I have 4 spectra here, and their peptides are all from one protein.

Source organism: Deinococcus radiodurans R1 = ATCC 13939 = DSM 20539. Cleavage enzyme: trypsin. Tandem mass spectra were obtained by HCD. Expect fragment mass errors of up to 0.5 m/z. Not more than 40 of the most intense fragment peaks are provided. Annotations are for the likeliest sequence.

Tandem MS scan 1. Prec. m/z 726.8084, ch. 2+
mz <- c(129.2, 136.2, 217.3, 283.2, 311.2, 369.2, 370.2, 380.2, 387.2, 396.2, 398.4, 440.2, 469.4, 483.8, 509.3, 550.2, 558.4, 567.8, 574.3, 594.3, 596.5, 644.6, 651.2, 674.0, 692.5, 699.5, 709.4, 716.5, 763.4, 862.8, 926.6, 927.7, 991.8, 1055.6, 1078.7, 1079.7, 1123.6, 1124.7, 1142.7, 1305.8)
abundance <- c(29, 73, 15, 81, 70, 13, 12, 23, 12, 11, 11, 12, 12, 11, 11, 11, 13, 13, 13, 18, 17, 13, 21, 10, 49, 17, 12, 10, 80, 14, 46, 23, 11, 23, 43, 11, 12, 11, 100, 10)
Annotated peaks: 136.2 [imm(Y)]; 283.2 [a2]; 311.2 [b2]; 380.2 [b3-H2O]; 387.2 [y3]; 398.4 [b3]; 509.3 [b4-H2O]; 644.6 [y11-H2O(2+)]; 692.5 [y6]; 763.4 [y7]; 926.6 [y8]; 927.7 [y8 13C]; 1055.6 [y9]; 1142.7 [y10]; 1305.8 [y11]
Best match: FYSEYAGM(+15.99)TPDR
Reliability: firm
Other candidates: none in contention

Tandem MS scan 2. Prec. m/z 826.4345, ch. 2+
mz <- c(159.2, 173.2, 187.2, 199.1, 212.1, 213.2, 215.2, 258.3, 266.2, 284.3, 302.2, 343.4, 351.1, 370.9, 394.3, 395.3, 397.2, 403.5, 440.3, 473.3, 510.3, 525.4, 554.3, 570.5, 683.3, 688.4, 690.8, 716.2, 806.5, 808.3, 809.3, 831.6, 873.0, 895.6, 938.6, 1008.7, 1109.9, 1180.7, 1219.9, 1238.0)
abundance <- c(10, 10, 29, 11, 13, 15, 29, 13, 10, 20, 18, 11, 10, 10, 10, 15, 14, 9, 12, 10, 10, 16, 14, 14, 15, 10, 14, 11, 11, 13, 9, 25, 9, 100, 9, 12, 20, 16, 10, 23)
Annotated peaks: 187.2 [a2]; 215.2 [b2]; 258.3 [y2-H2O]; 284.3 [b3-H2O]; 302.2 [b3]; 397.2 [b4-H2O]; 525.4 [b6-H2O]; 570.5 [y4]; 683.3 [y5]; 895.6 [y7]; 1008.7 [y8]; 1109.9 [y9]; 1180.7 [y10]
Best match: TLSIGATIPDIFM(+15.99)EK
Reliability: firm
Other candidates: none in contention

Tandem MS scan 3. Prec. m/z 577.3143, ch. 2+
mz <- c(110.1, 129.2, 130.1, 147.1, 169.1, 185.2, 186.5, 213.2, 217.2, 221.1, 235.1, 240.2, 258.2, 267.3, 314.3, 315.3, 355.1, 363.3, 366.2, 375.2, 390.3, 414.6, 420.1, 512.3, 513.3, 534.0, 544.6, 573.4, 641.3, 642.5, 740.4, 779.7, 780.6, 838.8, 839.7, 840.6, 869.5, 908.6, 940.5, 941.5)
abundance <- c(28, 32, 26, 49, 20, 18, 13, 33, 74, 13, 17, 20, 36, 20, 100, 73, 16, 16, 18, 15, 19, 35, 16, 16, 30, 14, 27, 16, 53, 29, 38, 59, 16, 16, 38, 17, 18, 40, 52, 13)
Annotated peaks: 110.1 [imm(H)]; 129.2 [y1-H2O]; 147.1 [y1]; 258.2 [b3-H2O]; 375.2 [b4]; 390.3 [y7(2+)]; 414.6 [y4]; 512.3 [b5]; 513.3 [y5]; 534.0 [y10(2+)]; 641.3 [b6]; 740.4 [b7]; 779.7 [y7]; 780.6 [y7 13C]; 908.6 [b9]
Best match: STSVHEVPAVK
Reliability: firm
Other candidates: none in contention

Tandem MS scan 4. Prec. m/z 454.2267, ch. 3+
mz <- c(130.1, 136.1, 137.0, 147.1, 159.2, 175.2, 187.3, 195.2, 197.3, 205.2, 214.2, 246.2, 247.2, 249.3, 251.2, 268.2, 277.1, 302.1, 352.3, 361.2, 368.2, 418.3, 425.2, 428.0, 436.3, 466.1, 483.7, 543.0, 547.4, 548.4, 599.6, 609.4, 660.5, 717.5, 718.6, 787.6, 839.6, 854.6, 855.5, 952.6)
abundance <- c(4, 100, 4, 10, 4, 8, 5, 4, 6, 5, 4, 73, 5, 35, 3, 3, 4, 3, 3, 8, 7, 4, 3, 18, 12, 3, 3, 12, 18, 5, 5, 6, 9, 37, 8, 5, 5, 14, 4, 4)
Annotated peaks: 136.1 [imm(Y)]; 159.2 [imm(W)]; 175.2 [y1]; 246.2 [y2]; 249.3 [a2]; 277.1 [b2]; 361.2 [y3]; 428.0 [y7(2+)]; 543.0 [y9(2+)]; 547.4 [y4]; 548.4 [y4 13C]; 599.6 [y10(2+)]; 660.5 [y5]; 717.5 [y6]; 718.6 [y6 13C]; 854.6 [y7]; 855.5 [y7 13C]
Best match: YLTEHGLWDAR
Reliability: firm
Other candidates: none in contention

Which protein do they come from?
Ribonucleoside-diphosphate reductase (DR_B0108, Q9RZL7).

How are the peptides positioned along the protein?
YLTEHGLWDAR (57-67), FYSEYAGMTPDR (100-111), TLSIGATIPDIFMEK (277-291), STSVHEVPAVK (444-454).

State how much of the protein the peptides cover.
A total of 49 of 702 residues (7%).